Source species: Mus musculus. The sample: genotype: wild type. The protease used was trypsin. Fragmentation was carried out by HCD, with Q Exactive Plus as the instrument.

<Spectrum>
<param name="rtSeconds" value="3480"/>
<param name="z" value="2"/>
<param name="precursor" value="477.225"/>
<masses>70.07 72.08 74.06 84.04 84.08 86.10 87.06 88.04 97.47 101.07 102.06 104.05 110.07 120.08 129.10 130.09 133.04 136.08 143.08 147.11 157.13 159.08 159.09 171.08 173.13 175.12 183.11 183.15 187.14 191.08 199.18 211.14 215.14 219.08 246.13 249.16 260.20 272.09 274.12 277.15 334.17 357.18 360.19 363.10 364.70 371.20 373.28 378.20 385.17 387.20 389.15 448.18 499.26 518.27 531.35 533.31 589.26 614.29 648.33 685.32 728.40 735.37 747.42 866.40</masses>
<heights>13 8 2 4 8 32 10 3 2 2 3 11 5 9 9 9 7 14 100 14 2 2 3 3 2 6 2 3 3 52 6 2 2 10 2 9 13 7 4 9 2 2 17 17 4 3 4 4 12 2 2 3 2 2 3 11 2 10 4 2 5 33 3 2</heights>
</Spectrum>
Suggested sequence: SMSDC[+57.0215]LIK
Confidence in the match: 0.99
Modifications: carbamidomethylation on C5 | Elemental formula: C38H68N10O14S2 | Calculated monoisotopic mass: 952.4358 Da | Intensity explained: 44% | Cleavages seen: 7 of 7 | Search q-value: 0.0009 | Protein's organism: Mus musculus | Measured neutral mass: 952.435 Da
Matched peaks: [(147.11, "y1"), (260.20, "y2"), (373.28, "y3"), (533.31, "y4"), (648.33, "y5"), (735.37, "y6"), (866.40, "y7"), (219.08, "b2"), (129.10, "y1-H2O"), (130.09, "y1-NH3"), (191.08, "a2"), (363.10, "internal SDC[+57.0215]"), (387.20, "internal C[+57.0215]LI"), (389.15, "internal DC[+57.0215]L"), (84.08, "imm K-NH3"), (86.10, "imm L/I"), (88.04, "imm D"), (104.05, "imm M"), (133.04, "imm C(cam)")]